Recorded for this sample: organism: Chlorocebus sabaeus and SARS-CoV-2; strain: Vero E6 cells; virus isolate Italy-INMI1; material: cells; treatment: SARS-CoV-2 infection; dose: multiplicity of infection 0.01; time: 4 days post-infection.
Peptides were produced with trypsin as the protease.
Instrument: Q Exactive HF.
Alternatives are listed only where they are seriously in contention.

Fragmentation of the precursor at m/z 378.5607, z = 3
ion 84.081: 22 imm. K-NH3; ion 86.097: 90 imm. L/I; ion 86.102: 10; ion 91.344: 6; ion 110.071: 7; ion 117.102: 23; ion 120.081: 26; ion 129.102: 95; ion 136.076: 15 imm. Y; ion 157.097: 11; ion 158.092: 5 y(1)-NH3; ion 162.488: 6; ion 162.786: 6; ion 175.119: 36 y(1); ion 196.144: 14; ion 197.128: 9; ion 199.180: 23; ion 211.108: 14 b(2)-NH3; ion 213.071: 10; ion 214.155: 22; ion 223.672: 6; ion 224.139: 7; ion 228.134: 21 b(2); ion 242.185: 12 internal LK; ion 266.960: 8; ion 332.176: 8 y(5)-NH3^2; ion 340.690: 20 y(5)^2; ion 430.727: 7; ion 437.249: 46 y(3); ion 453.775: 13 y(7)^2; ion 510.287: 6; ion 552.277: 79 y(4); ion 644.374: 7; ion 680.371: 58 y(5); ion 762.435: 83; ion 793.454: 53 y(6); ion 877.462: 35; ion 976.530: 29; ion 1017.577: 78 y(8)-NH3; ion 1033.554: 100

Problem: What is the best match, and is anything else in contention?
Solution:
1. VQILKDYVR (99%)

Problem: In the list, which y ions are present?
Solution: y1, y3, y4, y5, y6 and y7.

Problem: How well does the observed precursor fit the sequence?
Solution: Taking 378.5608 as the calculated m/z, the error equals -0.2 ppm.